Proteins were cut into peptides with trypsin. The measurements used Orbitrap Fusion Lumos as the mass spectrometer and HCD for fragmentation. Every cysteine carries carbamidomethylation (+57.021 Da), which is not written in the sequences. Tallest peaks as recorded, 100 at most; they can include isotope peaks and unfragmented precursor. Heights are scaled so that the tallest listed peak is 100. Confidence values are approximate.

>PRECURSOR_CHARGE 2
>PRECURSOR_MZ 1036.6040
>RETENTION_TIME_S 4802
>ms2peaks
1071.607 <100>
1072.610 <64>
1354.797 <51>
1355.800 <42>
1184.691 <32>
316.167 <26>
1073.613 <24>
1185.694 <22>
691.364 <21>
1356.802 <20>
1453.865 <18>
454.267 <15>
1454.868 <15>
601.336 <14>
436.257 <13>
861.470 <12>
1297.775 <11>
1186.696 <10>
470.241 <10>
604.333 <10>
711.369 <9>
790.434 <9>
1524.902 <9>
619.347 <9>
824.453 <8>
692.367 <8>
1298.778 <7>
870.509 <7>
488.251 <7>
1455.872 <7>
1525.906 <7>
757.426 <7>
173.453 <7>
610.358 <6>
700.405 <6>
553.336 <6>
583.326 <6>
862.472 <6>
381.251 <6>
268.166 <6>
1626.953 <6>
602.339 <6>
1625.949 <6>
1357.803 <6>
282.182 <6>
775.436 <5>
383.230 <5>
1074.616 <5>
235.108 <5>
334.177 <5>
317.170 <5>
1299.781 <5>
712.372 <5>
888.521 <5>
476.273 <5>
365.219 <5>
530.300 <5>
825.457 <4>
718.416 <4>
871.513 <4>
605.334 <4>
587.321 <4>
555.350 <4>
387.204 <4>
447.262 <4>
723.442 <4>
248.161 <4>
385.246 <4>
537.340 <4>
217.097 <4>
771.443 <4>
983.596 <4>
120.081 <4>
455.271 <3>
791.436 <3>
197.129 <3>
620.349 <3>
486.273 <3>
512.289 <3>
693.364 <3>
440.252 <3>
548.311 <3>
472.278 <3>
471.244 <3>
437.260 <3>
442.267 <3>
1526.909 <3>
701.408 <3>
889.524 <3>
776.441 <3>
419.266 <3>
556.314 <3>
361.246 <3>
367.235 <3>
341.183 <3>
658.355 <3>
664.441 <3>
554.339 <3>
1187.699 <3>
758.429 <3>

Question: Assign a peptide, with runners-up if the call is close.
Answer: FSVLTAVGLLPIAVSGADITK
Estimated probability: 0.99
Not ruled out: nothing close

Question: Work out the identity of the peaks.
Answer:
120.081 imm(F)
217.097 b2-H2O
235.108 b2
248.161 y2
282.182 internal PIA
316.167 b3-H2O
317.170 b3-H2O+i
334.177 b3
361.246 y3
381.251 internal GLLP
385.246 internal VLTA
419.266 a4
447.262 b4
476.273 y4
530.300 b5-H2O
548.311 b5
601.336 b6-H2O
602.339 b6-H2O+i
604.333 y6
605.334 y6+i
619.347 b6
620.349 b6+i
691.364 y7
692.367 y7+i
693.364 y7+2i
700.405 b7-H2O
701.408 b7-H2O+i
718.416 b7
757.426 b8-H2O
758.429 b8-H2O+i
775.436 b8
776.441 b8+i
790.434 y8
791.436 y8+i
861.470 y9
862.472 y9+i
870.509 b9-H2O
871.513 b9-H2O+i
888.521 b9
889.524 b9+i
983.596 b10-H2O
1071.607 y11
1072.610 y11+i
1073.613 y11+2i
1074.616 y11+3i
1184.691 y12
1185.694 y12+i
1186.696 y12+2i
1187.699 y12+3i
1297.775 y13
1298.778 y13+i
1299.781 y13+2i
1354.797 y14
1355.800 y14+i
1356.802 y14+2i
1357.803 y14+3i
1453.865 y15
1454.868 y15+i
1455.872 y15+2i
1524.902 y16
1525.906 y16+i
1526.909 y16+2i
1625.949 y17
1626.953 y17+i

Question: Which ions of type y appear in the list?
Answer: y2, y3, y4, y6, y7, y8, y9, y11, y12, y13, y14, y15, y16 and y17.